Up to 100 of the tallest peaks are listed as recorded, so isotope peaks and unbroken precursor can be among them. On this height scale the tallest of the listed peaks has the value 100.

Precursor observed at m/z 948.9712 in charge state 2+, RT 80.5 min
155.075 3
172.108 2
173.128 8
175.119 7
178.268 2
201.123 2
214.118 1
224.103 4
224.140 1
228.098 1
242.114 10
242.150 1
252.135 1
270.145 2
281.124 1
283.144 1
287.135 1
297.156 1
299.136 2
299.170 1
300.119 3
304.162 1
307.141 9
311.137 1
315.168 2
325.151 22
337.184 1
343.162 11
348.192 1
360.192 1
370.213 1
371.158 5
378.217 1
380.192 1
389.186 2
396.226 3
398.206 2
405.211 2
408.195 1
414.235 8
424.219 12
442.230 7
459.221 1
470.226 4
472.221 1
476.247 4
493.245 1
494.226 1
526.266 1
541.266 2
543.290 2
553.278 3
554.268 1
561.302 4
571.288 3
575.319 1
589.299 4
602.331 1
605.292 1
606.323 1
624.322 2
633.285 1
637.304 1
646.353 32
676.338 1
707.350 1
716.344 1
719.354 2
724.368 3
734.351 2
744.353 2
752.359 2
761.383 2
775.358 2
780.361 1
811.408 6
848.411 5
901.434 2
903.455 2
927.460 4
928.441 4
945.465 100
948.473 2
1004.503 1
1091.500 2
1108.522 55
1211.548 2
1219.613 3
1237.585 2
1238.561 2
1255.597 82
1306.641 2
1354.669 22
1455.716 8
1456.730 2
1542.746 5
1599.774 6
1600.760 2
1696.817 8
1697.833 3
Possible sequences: {"SIPGSTVFYPSDAVATER": 0.99}
Mods: none
Chemical formula: C84H129N21O29
Theoretical neutral mass: 1895.9265 Da
Precursor mass error: +0.7 ppm
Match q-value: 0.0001
Observed mass: 1895.928 Da
Order not shown by the fragments: S1-I2
Peak identities: 175.119 -> y1, 304.162 -> y2, 405.211 -> y3, 476.247 -> y4, 575.319 -> y5, 646.353 -> y6, 761.383 -> y7, 848.411 -> y8, 945.465 -> y9, 1108.522 -> y10, 1255.597 -> y11, 1354.669 -> y12, 1455.716 -> y13, 1542.746 -> y14, 1599.774 -> y15, 1696.817 -> y16, 201.123 -> b2, 442.230 -> b5, 287.135 -> y2-NH3, 459.221 -> y4-NH3, 744.353 -> y7-NH3, 927.460 -> y9-H2O, 928.441 -> y9-NH3, 1091.500 -> y10-NH3, 1237.585 -> y11-H2O, 1238.561 -> y11-NH3, 719.354 -> y13-H2O^2+, 337.184 -> b4-H2O, 424.219 -> b5-H2O, 173.128 -> a2, 414.235 -> a5, 224.103 -> internal-PGS-H2O, 242.114 -> internal-PGS, 242.150 -> internal-AVA, 283.144 -> internal-FY-CO, 300.119 -> internal-PSD, 311.137 -> internal-FY, 343.162 -> internal-PGST, 348.192 -> internal-TVF, 371.158 -> internal-PSDA, 408.195 -> internal-FYP, 470.226 -> internal-PSDAV, 541.266 -> internal-PSDAVA, 589.299 -> internal-PGSTVF, 1456.730 -> y13 13C, 1697.833 -> y16 13C

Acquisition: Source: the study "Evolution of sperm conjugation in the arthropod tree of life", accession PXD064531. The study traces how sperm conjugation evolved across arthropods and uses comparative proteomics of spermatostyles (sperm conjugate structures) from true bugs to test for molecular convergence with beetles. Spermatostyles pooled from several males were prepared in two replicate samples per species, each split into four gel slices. The sample: organism: Cuerna striata; material: spermatostyles (pooled from several males); extract: SDS-PAGE gel slice, in-gel tryptic digest; fraction: gel slice 3. Proteins were cut into peptides with trypsin. Measurements were performed with Orbitrap Fusion Lumos as the instrument.